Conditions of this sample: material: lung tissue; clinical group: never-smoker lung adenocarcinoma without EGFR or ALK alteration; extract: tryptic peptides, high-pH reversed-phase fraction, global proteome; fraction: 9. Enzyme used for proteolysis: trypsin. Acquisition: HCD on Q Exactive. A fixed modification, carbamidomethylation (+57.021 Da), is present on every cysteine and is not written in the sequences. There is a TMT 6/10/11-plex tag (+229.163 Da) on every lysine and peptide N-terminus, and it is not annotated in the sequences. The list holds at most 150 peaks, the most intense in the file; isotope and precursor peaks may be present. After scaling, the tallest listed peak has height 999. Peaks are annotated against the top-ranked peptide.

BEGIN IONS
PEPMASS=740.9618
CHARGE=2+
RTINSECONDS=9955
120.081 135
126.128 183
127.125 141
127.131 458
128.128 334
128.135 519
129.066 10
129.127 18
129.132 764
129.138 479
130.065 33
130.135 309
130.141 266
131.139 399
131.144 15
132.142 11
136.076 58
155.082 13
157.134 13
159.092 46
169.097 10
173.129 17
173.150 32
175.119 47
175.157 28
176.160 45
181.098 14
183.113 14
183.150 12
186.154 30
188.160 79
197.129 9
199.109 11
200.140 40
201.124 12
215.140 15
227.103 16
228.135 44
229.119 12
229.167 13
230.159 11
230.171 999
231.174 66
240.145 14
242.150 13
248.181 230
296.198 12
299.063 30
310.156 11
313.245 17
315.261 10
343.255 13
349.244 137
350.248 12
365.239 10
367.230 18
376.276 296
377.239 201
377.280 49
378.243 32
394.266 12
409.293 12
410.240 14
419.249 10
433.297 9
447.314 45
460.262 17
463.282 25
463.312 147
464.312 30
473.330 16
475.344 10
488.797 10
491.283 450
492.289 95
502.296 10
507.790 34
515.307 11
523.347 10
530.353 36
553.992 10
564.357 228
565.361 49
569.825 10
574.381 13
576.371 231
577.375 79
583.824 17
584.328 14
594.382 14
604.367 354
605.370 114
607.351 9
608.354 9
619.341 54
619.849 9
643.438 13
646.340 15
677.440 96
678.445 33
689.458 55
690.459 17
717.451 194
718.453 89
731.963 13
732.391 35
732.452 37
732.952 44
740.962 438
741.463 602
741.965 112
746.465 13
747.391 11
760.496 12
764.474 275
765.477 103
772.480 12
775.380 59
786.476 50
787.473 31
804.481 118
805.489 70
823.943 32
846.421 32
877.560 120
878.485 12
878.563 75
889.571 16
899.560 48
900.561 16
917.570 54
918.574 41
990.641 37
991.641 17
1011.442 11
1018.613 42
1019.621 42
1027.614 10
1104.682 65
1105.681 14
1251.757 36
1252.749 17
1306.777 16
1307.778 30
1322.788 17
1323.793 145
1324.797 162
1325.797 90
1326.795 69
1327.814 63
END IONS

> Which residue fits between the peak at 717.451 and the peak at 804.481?
The gap amounts to 87.030; the matching residue is serine (S) at residue mass 87.032.

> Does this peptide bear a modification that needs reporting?
No.

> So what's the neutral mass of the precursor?
Take the m/z, subtract 1.00728, multiply what remains by 2, and you get 1479.909 Da.

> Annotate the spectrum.
376.276 y1 +K, 463.312 y2 +S, 564.357 y3 +T, 677.440 y4 +L, 764.474 y5 +S, 877.560 y6 +I, 990.641 y7 +L, 1104.682 y8 +N, 377.239 b1 +F, 491.283 b2 +N, 604.367 b3 +L, 717.451 b4 +I, 804.481 b5 +S, 917.570 b6 +L, 1018.613 b7 +T, 746.465 y5-H2O, 786.476 b5-H2O, 899.560 b6-H2O, 349.244 a1, 576.371 a3, 689.458 a4, 889.571 a6, 731.963 precursor-H2O²⁺, 732.452 precursor-NH3²⁺, 740.962 precursor²⁺, 173.129 internal IS-CO, 183.113 internal IS-H2O, 197.129 internal LT-H2O, 200.140 internal NL-CO, 201.124 internal IS, 215.140 internal LT, 228.135 internal NL, 120.081 Imm-F, 230.171 intact tag, 126.128 reporter ion, 127.125 reporter ion, 127.131 reporter ion, 128.128 reporter ion, 128.135 reporter ion, 129.127 reporter ion, 129.132 reporter ion, 129.138 reporter ion, 130.135 reporter ion, 130.141 reporter ion, 131.139 reporter ion, 131.144 reporter ion, 132.142 reporter ion M+1, 231.174 intact tag M+1, 350.248 a1 M+1, 377.280 y1 M+1, 378.243 b1 M+1, 464.312 y2 M+1, 492.289 b2 M+1, 565.361 y3 M+1, 577.375 a3 M+1, 605.370 b3 M+1, 678.445 y4 M+1, 690.459 a4 M+1, 718.453 b4 M+1, 732.952 precursor-NH3²⁺ M+1, 741.463 precursor²⁺ M+1, 741.965 precursor²⁺ M+2, 765.477 y5 M+1, 787.473 b5-H2O M+1, 805.489 b5 M+1, 878.563 y6 M+1, 900.561 b6-H2O M+1, 918.574 b6 M+1, 991.641 y7 M+1, 1019.621 b7 M+1, 1105.681 y8 M+1

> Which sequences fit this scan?
FNLISLTSK - high

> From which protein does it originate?
Signal-induced proliferation-associated 1-like protein 3 (SIPA1L3, O60292), residues 844 to 852.

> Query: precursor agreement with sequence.
The error is +1.6 ppm, given a calculated m/z of 740.9606.